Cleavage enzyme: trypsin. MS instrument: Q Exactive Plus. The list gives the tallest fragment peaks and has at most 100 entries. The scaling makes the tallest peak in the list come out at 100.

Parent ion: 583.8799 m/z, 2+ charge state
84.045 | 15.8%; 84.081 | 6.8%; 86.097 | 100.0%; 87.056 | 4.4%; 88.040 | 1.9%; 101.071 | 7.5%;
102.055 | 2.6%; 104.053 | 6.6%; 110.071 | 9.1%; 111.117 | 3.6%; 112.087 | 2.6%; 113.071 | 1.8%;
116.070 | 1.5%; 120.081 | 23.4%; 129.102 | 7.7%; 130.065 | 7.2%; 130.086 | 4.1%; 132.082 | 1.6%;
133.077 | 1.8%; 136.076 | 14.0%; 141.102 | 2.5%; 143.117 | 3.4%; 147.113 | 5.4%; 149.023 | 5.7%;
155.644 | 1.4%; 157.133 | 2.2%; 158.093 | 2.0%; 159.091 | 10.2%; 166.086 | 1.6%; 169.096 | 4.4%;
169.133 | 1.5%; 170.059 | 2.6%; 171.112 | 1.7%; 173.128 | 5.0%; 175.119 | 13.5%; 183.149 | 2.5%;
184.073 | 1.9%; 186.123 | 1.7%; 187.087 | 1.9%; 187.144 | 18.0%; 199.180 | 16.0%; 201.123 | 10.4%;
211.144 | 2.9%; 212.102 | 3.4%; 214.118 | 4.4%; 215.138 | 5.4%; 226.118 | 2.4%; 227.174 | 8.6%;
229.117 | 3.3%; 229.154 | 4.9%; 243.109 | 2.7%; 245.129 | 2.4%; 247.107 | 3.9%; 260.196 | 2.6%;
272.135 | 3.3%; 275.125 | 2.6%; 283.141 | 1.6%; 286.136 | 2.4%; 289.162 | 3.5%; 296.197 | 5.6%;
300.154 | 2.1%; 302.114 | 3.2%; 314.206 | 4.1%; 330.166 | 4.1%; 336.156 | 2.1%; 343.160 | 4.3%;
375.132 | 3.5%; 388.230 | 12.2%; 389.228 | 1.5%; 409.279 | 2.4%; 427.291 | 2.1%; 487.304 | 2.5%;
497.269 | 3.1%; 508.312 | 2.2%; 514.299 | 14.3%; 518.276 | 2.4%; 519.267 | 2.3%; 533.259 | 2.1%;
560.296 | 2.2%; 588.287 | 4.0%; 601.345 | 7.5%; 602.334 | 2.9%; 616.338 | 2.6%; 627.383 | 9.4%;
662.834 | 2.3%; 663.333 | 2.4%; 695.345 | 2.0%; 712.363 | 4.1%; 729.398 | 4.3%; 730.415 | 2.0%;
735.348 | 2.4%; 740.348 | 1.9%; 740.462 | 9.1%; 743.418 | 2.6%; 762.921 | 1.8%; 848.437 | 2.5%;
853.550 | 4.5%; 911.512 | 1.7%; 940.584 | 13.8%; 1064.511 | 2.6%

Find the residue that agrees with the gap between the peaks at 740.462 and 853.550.
The spacing comes out at 113.088. That corresponds to leucine or isoleucine (L/I), residue mass 113.084.

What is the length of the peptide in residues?
10 amino acid residues.

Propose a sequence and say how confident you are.
LLSLLLPLER - 0.99

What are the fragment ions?
mz,ion
84.045,E-H2O immonium
86.097,L/I immonium
102.055,E immonium
112.087,R-NH3 immonium
158.093,y1-NH3
175.119,y1
199.180,a2
227.174,b2
296.197,b3-H2O
314.206,b3
409.279,b4-H2O
427.291,b4
497.269,y4-NH3
514.299,y4
627.383,y5
740.462,y6
853.550,y7
940.584,y8

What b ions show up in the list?
b2, b3 and b4.

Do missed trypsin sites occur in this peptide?
No, none.